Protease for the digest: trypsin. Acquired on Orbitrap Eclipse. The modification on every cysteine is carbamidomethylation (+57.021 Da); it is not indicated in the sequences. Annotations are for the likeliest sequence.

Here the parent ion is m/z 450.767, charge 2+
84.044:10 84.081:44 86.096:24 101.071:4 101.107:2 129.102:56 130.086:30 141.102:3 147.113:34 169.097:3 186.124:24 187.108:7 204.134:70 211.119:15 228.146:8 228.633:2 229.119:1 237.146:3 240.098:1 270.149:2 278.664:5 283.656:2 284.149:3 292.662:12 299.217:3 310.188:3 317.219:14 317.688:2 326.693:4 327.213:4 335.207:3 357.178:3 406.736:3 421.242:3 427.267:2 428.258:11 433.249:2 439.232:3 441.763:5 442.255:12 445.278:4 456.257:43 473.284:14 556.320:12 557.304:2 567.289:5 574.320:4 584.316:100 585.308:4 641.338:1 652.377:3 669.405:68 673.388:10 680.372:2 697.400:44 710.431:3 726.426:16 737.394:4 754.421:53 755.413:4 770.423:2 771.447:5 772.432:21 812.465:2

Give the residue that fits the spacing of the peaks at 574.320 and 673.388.
The two peaks differ by 99.068; this matches valine (V), residue mass 99.068.

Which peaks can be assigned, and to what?
| m/z | ion |
|---|---|
| 84.044 | immonium E-18 |
| 84.081 | immonium K-17 |
| 86.096 | immonium L/I |
| 101.071 | immonium Q |
| 101.107 | immonium K |
| 129.102 | y1-18 |
| 130.086 | y1-17 |
| 147.113 | y1 |
| 186.124 | y2-18 |
| 187.108 | y2-17 |
| 204.134 | y2 |
| 211.119 | b2-17 |
| 228.146 | b2 |
| 228.633 | b4^2 |
| 229.119 | internal-VE |
| 283.656 | b5-18^2 |
| 284.149 | b5-17^2 |
| 292.662 | b5^2 |
| 299.217 | a3 |
| 310.188 | b3-17 |
| 317.219 | y3 |
| 327.213 | b3 |
| 357.178 | internal-VEQ |
| 406.736 | y7-17^2 |
| 427.267 | y4-18 |
| 439.232 | b4-17 |
| 441.763 | prec-18^2 |
| 442.255 | prec-17^2 |
| 445.278 | y4 |
| 456.257 | b4 |
| 556.320 | a5 |
| 567.289 | b5-17 |
| 574.320 | y5 |
| 584.316 | b5 |
| 669.405 | a6 |
| 673.388 | y6 |
| 680.372 | b6-17 |
| 697.400 | b6 |
| 726.426 | a7 |
| 737.394 | b7-17 |
| 754.421 | b7 |
| 812.465 | y7-17 |

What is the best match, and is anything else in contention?
ARVEQLGK
Match confidence: 0.99